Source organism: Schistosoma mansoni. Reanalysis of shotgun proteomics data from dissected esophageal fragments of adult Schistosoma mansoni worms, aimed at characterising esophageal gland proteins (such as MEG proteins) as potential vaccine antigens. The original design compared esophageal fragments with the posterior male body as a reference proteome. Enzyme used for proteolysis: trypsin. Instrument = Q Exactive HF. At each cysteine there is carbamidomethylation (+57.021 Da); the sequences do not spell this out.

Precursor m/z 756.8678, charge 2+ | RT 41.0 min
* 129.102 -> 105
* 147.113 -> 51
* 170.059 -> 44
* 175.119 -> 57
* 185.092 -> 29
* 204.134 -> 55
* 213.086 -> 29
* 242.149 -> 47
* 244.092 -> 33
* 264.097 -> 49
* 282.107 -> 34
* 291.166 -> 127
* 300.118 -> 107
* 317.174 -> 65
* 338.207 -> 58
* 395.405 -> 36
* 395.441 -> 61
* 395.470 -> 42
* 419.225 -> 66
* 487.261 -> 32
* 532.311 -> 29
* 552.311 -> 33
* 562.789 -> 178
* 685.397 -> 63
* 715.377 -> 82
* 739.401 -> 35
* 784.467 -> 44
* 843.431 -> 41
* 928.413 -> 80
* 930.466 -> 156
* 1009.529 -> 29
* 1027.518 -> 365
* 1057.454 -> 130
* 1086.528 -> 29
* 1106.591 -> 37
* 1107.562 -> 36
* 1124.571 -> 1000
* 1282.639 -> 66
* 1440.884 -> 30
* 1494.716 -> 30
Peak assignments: 175.119 = y1, 552.311 = y4, 715.377 = y5, 843.431 = y6, 930.466 = y7, 1027.518 = y8, 1124.571 = y9, 562.789 = y9^2, 1282.639 = y11, 213.086 = b2-18, 300.118 = b3-18, 185.092 = int. PS
Peptide: ETSAPPSQYYLTR, 99%
Chemical formula: C67H101N17O23; Calculated mass: 1511.7256 Da; Bond coverage: 8 of 12; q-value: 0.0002; Measured neutral mass: 1511.721 Da; Residues the ladder does not order: E1-T2, S3-A4, Y10-T12